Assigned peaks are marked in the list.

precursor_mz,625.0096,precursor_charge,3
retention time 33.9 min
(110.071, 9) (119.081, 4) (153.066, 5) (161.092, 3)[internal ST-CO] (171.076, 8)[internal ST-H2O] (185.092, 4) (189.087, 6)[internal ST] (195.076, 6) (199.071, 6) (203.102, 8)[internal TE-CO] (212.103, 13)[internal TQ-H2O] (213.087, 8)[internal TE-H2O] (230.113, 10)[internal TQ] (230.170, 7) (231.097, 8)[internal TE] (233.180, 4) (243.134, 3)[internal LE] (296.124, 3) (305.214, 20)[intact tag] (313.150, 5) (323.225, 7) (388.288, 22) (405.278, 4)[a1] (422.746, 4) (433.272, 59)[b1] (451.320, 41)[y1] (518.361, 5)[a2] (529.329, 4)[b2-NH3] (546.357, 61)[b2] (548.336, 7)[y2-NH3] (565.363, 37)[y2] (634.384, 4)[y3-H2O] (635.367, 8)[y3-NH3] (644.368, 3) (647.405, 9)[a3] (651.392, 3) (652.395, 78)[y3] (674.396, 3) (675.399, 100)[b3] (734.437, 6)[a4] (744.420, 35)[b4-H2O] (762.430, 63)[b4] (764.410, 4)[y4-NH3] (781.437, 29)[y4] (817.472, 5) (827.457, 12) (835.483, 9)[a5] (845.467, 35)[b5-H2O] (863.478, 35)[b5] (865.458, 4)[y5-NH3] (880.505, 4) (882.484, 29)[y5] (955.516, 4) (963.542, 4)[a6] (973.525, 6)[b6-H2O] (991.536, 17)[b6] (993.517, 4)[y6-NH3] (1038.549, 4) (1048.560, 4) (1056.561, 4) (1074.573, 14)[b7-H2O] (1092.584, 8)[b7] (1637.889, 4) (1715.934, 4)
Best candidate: [TMTpro]-QLESTQTESNK[TMTpro] (prob. 0.99)
Modifications: a TMTpro tag on the N-terminus and a TMTpro tag on K11
Monoisotopic mass: 1872.0086 Da
Explained intensity: 85%
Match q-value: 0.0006
Organism: Rattus norvegicus
Precursor neutral mass: 1872.007 Da

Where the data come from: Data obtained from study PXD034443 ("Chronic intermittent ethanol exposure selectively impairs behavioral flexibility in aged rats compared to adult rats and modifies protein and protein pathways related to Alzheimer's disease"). Organism of origin: Rattus norvegicus. The digest was prepared with trypsin. Mass spectrometer: Q Exactive HF.